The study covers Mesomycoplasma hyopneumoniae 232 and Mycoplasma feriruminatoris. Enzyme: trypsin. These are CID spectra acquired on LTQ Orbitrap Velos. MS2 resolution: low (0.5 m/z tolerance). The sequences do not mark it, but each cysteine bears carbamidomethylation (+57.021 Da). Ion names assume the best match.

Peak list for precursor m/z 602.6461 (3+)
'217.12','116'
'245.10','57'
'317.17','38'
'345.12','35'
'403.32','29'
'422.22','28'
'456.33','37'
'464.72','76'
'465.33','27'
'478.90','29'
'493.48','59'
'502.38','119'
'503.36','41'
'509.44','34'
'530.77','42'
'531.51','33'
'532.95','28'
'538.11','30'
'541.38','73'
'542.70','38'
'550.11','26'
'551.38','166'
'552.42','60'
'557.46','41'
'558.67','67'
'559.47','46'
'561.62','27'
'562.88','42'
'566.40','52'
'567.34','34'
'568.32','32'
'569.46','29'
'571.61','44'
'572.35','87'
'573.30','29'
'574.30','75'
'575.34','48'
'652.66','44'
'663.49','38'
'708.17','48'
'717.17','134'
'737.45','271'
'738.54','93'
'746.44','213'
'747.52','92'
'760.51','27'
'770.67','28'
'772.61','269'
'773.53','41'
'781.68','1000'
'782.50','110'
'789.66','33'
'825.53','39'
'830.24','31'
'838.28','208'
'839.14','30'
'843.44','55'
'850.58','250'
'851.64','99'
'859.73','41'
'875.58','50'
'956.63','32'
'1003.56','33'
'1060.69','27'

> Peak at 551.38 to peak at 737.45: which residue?
The residue mass of tryptophan (W) is 186.08, which matches the gap of 186.07.

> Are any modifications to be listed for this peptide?
Negative.

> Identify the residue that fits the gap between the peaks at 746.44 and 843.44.
The spacing of 97.00 matches proline (P), whose residue mass is 97.05.

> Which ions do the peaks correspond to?
317.17 y3 +VAK, 551.38 y5 +PH, 737.45 y6 +W, 850.58 y7 +I, 1060.69 y9 +PI, 717.17 y12 2+ +EEN, 781.68 y13 2+ +E, 838.28 y14 2+ +I, 245.10 b2 +MI, 746.44 b6, 843.44 b7 +P, 422.22 b7 2+, 956.63 b8 +I, 772.61 y13-H2O 2+, 217.12 a2, 552.42 y5 iso1, 738.54 y6 iso1, 747.52 b6 iso1, 851.64 y7 iso1

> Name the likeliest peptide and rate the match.
- MIEEENPIIWPHVAK (secure)